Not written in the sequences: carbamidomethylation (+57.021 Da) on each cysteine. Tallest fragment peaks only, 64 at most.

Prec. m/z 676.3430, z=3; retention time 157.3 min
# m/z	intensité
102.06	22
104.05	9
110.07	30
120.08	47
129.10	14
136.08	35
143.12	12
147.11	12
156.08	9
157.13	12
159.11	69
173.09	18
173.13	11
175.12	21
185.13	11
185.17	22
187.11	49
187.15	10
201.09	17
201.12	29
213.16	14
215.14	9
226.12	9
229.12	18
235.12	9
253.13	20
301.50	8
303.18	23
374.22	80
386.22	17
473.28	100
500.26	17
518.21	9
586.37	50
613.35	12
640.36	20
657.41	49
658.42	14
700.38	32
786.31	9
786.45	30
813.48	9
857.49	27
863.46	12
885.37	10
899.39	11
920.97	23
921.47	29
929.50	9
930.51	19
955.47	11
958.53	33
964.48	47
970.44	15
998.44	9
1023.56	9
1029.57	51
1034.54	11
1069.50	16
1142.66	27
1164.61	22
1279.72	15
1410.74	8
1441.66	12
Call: VSDDTVMHLATAEALVAAGR (0.99)
PTMs: none | Intensity explained: 70% | Neutral mass: 2026.007 Da
Marked peaks:
473.28	y5
374.22	y4
159.11	a2
1029.57	y11
586.37	y6
657.41	y7
187.11	b2
964.48	y19^2+
958.53	y10
110.07	imm(H)
786.45	y8
921.47	y18^2+ iso1
201.12	internal-TV
1142.66	y12
857.49	y9
920.97	y18^2+
303.18	y3
102.06	imm(E)
185.17	internal-LV-CO
175.12	y1
640.36	y13^2+
173.09	internal-AT
201.09	internal-AE
1069.50	b10
1279.72	y13
213.16	internal-LV
1441.66	b14
863.46	y17^2+
157.13	internal-LA-CO
955.47	y19-H2O^2+
185.13	internal-LA
173.13	internal-TV-CO
885.37	b8
518.21	b5
104.05	imm(M)
1410.74	y14

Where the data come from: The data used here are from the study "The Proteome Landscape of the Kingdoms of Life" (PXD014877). Recorded for this sample: organism: Gallus gallus; fraction: high-pH fraction 7. Digestion enzyme: trypsin. Instrument: Q Exactive (fragmentation by HCD).